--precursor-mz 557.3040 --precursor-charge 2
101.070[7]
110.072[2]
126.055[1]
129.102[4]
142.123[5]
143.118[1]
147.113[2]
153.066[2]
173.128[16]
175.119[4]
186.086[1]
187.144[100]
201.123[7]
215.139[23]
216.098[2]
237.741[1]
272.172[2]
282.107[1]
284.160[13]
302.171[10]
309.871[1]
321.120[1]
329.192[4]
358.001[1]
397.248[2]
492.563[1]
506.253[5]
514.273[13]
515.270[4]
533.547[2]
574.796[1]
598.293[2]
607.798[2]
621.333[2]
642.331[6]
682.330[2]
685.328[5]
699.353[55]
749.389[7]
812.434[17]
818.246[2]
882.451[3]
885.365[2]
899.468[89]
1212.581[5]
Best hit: TISLGQGQGPR - confident
Mods: none
Chemical formula: C46H80N16O16
Error: -0.3 ppm
Intensity explained: 85%
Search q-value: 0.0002
Observed mass: 1112.593 Da
Residues whose order the peaks leave open: T1-I2, G7-Q8
Peaks accounted for: [(187.14, "a2"), (899.47, "y9"), (699.35, "y7"), (215.14, "b2"), (812.43, "y8"), (173.13, "internal-IS-CO"), (284.16, "b3-H2O"), (514.27, "y5"), (302.17, "b3"), (101.07, "Imm-Q"), (201.12, "internal-IS"), (642.33, "y6"), (329.19, "y3"), (175.12, "y1"), (882.45, "y9-NH3"), (682.33, "y7-NH3"), (272.17, "y2"), (397.25, "b4-H2O"), (186.09, "internal-GQ")]

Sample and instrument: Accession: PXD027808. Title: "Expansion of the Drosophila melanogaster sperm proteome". The sample was sourced from Drosophila melanogaster. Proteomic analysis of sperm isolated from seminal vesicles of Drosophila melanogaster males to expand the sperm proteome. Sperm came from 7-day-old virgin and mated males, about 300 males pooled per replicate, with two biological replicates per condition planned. Sample conditions: strain: w1118; material: sperm from seminal vesicles; time: 7 days old; medium: cornmeal medium. The sample was digested using trypsin. Instrument used: Q Exactive.